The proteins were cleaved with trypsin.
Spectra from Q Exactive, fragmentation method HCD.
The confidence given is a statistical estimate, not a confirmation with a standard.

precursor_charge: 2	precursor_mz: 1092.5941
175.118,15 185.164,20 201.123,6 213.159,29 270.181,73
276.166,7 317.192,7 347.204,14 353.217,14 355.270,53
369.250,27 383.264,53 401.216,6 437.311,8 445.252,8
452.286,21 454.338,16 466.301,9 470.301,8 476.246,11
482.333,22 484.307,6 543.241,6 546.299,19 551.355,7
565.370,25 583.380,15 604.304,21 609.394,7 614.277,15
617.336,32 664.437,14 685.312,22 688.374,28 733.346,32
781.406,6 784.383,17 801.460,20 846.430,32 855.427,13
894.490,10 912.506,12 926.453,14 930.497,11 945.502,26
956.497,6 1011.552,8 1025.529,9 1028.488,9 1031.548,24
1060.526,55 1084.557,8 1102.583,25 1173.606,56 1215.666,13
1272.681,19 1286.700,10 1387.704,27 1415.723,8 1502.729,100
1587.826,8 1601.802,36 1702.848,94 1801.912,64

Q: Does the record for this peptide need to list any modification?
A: Negative.

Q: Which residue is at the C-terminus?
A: That is arginine (R).

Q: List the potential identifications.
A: LVGIVTVDDVIDVIEQEATR
Match confidence: very high, 99%

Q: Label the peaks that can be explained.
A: 175.118 [y1] | 185.164 [a2] | 201.123 [VT internal] | 213.159 [b2] | 270.181 [b3] | 276.166 [y2] | 347.204 [y3] | 355.270 [a4] | 369.250 [VGIV internal] | 383.264 [b4] | 454.338 [a5] | 476.246 [y4] | 482.333 [b5] | 565.370 [b6-H2O] | 583.380 [b6] | 604.304 [y5] | 664.437 [b7-H2O] | 733.346 [y6] | 846.430 [y7] | 894.490 [b9-H2O] | 912.506 [b9] | 945.502 [y8] | 1060.526 [y9] | 1173.606 [y10] | 1272.681 [y11] | 1387.704 [y12] | 1502.729 [y13] | 1601.802 [y14] | 1702.848 [y15] | 1801.912 [y16]